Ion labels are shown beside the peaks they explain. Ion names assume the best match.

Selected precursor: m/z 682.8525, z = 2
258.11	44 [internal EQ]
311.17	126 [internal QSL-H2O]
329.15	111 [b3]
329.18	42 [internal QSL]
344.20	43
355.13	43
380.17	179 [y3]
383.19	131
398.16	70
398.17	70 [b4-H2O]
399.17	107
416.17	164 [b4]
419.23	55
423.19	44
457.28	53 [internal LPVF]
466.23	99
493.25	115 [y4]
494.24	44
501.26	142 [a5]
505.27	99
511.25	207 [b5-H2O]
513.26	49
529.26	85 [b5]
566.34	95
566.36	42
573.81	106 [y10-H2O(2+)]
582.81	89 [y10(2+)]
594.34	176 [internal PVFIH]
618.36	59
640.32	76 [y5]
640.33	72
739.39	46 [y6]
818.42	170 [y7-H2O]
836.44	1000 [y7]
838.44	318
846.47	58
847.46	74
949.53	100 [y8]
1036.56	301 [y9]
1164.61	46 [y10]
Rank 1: AEQSLPVFIHSH
Estimated probability: 0.99
Could also be: none
Molecular formula: C62H93N17O18
Explained intensity: 70%
Bonds covered: 8 of 11
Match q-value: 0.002
Order not shown by the fragments: A1-E2, H10-H12

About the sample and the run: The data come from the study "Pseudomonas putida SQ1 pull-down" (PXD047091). Species: Pseudomonas putida. Activity-based protein profiling of sulfoquinovosidase-related enzymes in Pseudomonas putida SQ1 grown on sulfoquinovose. Cell lysates were labelled with activity-based probe 3 or treated with DMSO, then biotinylated proteins were enriched on streptavidin beads and identified by LC-MS/MS, in biological triplicate. Lysates labelled with 10 µM ABP3 or DMSO (37 °C, 2 h), reduced/alkylated, precipitated, streptavidin pull-down, on-bead trypsin digest; EvoSep One 100SPD, 8 cm column, DDA on Bruker timsTOF HT. Experimental condition: strain: SQ1; material: cell lysate; medium: sulfoquinovose; extract: streptavidin pull-down, on-bead digest. Digestion: trypsin. Instrument used: Bruker Daltonics timsTOF series.